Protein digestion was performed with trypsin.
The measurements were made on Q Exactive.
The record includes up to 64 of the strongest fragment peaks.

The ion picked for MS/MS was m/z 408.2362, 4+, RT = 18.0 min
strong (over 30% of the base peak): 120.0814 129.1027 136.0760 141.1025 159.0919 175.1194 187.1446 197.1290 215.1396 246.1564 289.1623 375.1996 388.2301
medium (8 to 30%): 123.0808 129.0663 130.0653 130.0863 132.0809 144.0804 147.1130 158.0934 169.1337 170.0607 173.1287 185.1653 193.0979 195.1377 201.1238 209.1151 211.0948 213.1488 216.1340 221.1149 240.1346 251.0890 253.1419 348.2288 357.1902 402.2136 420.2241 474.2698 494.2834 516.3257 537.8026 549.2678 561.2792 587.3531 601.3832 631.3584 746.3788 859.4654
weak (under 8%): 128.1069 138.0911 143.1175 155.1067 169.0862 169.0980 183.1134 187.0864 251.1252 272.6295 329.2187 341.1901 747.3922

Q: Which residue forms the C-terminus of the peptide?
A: R, that is, arginine.

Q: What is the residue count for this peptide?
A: Residue count: 15.

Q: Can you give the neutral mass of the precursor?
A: 1628.916 Da, where the mass equals 4 times (m/z − 1.00728).

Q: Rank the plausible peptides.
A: EIVTISKIDDKVGGR (prob. 99%)

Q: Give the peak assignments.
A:
| m/z | ion |
|---|---|
| 158.0934 | y1-NH3 |
| 175.1194 | y1 |
| 215.1396 | a2 |
| 289.1623 | y3 |
| 329.2187 | int. ISK |
| 388.2301 | y4 |
| 494.2834 | y9^2 |
| 516.3257 | y5 |
| 537.8026 | y10^2 |
| 631.3584 | y6 |
| 746.3788 | y7 |
| 859.4654 | y8 |